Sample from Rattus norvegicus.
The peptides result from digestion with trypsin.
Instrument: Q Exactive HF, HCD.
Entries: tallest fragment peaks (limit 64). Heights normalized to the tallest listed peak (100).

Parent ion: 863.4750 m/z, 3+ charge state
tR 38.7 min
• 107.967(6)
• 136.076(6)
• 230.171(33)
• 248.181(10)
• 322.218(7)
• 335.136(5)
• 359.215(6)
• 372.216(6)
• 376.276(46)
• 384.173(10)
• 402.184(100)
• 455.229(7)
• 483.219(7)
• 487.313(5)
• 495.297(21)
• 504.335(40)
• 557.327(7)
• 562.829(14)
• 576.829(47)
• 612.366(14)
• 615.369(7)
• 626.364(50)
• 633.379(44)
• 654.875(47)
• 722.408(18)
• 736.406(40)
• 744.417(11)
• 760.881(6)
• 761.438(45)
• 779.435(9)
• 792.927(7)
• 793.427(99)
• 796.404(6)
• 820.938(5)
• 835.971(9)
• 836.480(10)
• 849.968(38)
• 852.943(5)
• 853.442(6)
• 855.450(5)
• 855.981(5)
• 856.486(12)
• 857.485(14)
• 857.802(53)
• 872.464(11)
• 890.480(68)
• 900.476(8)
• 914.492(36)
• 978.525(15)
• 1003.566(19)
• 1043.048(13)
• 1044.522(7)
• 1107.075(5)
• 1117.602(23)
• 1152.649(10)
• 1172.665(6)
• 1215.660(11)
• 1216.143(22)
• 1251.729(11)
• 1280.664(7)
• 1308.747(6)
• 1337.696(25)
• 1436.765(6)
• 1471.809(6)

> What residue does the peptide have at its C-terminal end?
K, that is, lysine.

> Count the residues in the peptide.
The peptide is 15 residues long.

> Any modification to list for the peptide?
Yes, list a TMT 6/10/11-plex tag on the N-terminus, a TMT 6/10/11-plex tag on K2, carbamidomethylation on C4 and a TMT 6/10/11-plex tag on K15.

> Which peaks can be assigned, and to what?
* 376.276 = y1 +K[TMT6plex]
* 504.335 = y2 +Q
* 633.379 = y3 +E
* 761.438 = y4 +Q
* 890.480 = y5 +E
* 1003.566 = y6 +I
* 1117.602 = y7 +N
* 1280.664 = y8 +Y
* 1337.696 = y9 +G
* 1436.765 = y10 +V
* 359.215 = b1 +[TMT6plex]-E
* 495.297 = b4++ +K[TMT6plex]LC[Carbamidomethyl]
* 1152.649 = b5 +Y
* 576.829 = b5++
* 1251.729 = b6 +V
* 626.364 = b6++
* 1308.747 = b7 +G
* 654.875 = b7++
* 1471.809 = b8 +Y
* 736.406 = b8++
* 793.427 = b9++ +N
* 849.968 = b10++ +I
* 914.492 = b11++ +E
* 978.525 = b12++ +Q
* 1043.048 = b13++ +E
* 1107.075 = b14++ +Q
* 487.313 = y2-NH3
* 615.369 = y3-H2O
* 744.417 = y4-NH3
* 372.216 = y4-H2O++
* 872.464 = y5-H2O
* 857.802 = parent-NH3+++
* 335.136 = internal GYN
* 136.076 = imm(Y)
* 230.171 = whole tag

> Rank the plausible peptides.
#1 [TMT6plex]-EK[TMT6plex]LC[Carbamidomethyl]YVGYNIEQEQK[TMT6plex] (99%)

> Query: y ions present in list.
y1, y2, y3, y4, y5, y6, y7, y8, y9 and y10.